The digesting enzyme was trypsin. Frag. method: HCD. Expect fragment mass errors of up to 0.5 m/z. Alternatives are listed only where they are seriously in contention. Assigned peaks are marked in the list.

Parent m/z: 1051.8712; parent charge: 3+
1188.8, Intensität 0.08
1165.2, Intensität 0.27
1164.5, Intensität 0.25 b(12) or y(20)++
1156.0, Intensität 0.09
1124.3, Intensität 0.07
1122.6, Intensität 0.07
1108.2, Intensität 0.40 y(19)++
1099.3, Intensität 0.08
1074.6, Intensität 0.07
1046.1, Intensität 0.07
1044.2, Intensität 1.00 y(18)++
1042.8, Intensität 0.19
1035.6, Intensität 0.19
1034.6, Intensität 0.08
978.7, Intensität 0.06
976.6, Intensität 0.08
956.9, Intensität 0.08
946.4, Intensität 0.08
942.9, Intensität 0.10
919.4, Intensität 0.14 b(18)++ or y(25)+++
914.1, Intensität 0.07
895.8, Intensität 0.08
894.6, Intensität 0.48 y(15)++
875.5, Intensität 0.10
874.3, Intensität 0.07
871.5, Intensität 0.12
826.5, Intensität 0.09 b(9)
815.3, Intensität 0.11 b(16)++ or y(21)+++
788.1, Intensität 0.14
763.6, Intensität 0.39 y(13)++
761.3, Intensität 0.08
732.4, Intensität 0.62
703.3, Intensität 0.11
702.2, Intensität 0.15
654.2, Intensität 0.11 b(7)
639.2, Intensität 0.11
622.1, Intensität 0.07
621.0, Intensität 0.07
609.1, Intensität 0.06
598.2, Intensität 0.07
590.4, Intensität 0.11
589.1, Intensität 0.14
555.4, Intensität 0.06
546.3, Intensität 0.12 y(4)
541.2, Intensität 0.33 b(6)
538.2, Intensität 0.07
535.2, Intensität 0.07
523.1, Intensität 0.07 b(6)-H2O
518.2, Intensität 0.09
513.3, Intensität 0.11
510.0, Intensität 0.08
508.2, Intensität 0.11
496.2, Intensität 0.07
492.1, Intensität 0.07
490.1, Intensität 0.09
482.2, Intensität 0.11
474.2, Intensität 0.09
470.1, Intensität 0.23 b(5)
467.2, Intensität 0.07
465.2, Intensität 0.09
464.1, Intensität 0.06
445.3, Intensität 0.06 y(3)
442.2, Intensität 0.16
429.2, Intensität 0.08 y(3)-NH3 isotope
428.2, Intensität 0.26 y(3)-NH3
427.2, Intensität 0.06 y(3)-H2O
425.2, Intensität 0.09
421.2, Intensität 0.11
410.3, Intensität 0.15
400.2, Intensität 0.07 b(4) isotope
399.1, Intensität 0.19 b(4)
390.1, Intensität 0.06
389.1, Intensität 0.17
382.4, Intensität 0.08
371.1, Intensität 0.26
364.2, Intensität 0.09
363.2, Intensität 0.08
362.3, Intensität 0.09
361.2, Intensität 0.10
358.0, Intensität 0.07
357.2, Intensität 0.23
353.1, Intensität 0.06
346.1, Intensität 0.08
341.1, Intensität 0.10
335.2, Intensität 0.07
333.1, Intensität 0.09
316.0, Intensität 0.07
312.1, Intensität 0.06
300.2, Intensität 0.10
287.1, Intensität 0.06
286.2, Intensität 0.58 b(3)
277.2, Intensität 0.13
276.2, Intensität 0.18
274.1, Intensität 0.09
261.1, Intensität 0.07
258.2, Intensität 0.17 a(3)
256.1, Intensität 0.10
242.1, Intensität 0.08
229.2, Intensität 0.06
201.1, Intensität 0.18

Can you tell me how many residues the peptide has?
29 residues in total.

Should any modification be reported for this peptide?
No, none.

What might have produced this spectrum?
#1 GLDIAALGDIKPSDFDAHSSLIQNETNRR - firm

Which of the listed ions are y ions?
y3, y4, y13, y15, y18 and y19.

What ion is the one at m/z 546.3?
For m/z 546.3, the assignment is y(4): the last 4 residues (TNRR), charge 1+.